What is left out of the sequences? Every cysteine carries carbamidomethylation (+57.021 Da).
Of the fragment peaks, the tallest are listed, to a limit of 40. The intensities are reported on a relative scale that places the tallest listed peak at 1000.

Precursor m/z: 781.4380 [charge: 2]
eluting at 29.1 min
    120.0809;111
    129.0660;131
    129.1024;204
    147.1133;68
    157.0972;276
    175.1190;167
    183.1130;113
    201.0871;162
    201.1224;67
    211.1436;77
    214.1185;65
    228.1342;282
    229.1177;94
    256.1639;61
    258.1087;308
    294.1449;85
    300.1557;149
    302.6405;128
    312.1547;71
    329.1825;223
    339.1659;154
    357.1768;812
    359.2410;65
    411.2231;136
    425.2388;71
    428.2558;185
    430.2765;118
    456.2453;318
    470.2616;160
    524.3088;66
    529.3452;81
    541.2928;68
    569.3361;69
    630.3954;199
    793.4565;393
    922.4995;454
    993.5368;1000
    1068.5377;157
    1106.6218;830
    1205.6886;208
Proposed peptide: VGAEVIAEYTVAALR
Chance of being right: 99%
Modifications: none; Monoisotopic mass: 1560.8512 Da; Cleavages seen: 12 of 14; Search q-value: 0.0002; Source protein: Fructose-bisphosphate aldolase (LOC100832935, I1GXE4); Precursor neutral mass: 1560.861 Da; Stretches of unproven order: V1-G2, A13-L14
Interpreted peaks: internal GA at 129.0660, a2 at 129.1024, b2 at 157.0972, y1 at 175.1190, internal TV-H2O at 183.1130, internal AE at 201.0871, internal TV at 201.1224, b3 at 228.1342, internal EV at 229.1177, internal AAL at 256.1639, internal GAE at 258.1087, internal AEV at 300.1557, a4 at 329.1825, b4-H2O at 339.1659, b4 at 357.1768, y3 at 359.2410, y4 at 430.2765, b5 at 456.2453, y5 at 529.3452, y6 at 630.3954, y7 at 793.4565, y8 at 922.4995, y9 at 993.5368, y10 at 1106.6218, y11 at 1205.6886

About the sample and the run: Sample species: Brachypodium distachyon. Experimental condition: material: leaf; health: healthy; extract: co-immunoprecipitation eluate, in-gel trypsin digest. Proteolysis: trypsin. Instrument: Q Exactive HF, HCD.